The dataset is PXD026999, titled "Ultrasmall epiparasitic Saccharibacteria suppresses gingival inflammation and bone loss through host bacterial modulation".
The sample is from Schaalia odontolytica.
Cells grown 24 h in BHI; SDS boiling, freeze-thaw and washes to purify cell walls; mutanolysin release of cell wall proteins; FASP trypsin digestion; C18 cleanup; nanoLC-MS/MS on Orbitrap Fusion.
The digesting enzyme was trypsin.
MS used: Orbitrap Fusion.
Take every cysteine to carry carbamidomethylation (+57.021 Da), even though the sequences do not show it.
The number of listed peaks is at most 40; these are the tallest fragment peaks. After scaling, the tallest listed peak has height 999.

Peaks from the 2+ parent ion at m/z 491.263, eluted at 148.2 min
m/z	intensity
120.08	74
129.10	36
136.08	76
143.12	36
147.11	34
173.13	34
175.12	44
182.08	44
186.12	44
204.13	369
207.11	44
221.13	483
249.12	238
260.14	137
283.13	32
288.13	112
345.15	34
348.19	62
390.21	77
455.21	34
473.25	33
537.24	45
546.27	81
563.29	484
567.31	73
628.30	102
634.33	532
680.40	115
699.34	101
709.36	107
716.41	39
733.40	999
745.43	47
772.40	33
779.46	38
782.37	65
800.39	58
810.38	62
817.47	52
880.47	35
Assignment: TFVAPQYR
ID confidence: 98%
Formula: C46H68N12O12
Explained intensity: 60%
Bonds covered: 5 of 7
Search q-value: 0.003
Neutral mass: 980.511 Da
Order not shown by the fragments: P5-Y7
Labelled peaks:
mz,ion
175.12,y1
563.29,y4
634.33,y5
733.40,y6
880.47,y7
249.12,b2
348.19,b3
546.27,y4-NH3
221.13,a2
120.08,imm(F)
136.08,imm(Y)